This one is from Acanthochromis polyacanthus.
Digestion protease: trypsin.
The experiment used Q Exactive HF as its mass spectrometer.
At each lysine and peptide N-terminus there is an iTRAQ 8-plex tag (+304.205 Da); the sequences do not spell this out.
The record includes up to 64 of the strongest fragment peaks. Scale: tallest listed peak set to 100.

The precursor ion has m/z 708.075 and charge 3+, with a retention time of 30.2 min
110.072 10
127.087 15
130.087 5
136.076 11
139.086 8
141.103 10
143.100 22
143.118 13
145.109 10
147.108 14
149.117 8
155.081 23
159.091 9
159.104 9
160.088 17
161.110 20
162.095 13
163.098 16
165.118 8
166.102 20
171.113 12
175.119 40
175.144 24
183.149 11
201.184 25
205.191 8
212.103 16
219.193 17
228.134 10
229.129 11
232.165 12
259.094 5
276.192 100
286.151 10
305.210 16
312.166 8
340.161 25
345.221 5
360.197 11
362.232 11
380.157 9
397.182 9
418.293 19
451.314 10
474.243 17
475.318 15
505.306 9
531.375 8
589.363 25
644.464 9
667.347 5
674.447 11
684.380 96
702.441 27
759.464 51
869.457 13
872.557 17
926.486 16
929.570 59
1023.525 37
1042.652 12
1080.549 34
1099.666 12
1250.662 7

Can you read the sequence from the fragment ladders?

Precursor m/z 708.075, charge 3+, neutral mass 2121.203 Da.

Take water plus a proton (19.018) as the start and read the y series from the C-terminus:
y1 175.119: +156.101 = R
y3 360.197: +185.078 = a gap that could be A + N, or G + Q
y4 474.243: +114.046 = N
y6 684.380: +210.137 = a gap that could be L/I + P
y8 869.457: +185.077 = a gap that could be A + N, or G + Q
y9 926.486: +57.029 = G
y10 1023.525: +97.039 = P
y11 1080.549: +57.024 = G
y13 1250.662: +170.113 = a gap that could be A + V, or G + L/I
Going from the last y ion to the whole peptide (MH+): 871.55 = a gap of unknown composition

The b series goes from the N-terminus, and its starting value is a proton (1.007):
b1 362.232: +361.225 = G with the terminal +304.21
b2 475.318: +113.086 = L/I
b(n) 589.363: +114.045 = tentatively N, or G + G
b(n) 702.441: +113.078 = L/I
b(n) 759.464: +57.023 = G
b(n) 872.557: +113.093 = L/I
b(n) 929.570: +57.013 = G
b(n) 1042.652: +113.082 = L/I
b(n) 1099.666: +57.014 = G

From these steps alone: GL(114.045 Da)LGLGLGPG(185.077 Da)(210.137 Da)N(185.078 Da)R. Any L could be I.

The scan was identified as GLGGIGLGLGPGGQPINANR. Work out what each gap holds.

114.045: GG, 114.043 by calculation
185.077: GQ, 185.080 by calculation
210.137: PI, 210.137 by calculation
185.078: AN, 185.080 by calculation
Total: 2121.196 Da calculated, 2121.203 Da from the precursor.

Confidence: confident
What each peak is:
175.119  y1
360.197  y3
474.243  y4
684.380  y6
869.457  y8
926.486  y9
1023.525  y10
1080.549  y11
1250.662  y13
362.232  b1
475.318  b2
589.363  b4
702.441  b5
759.464  b6
872.557  b7
929.570  b8
1042.652  b9
1099.666  b10
667.347  y6-NH3
674.447  a5
127.087  internal GP-CO
143.118  internal LG-CO
155.081  internal GP
171.113  internal LG
212.103  internal GPG
228.134  internal IN
340.161  internal PGGQ
305.210  tag ion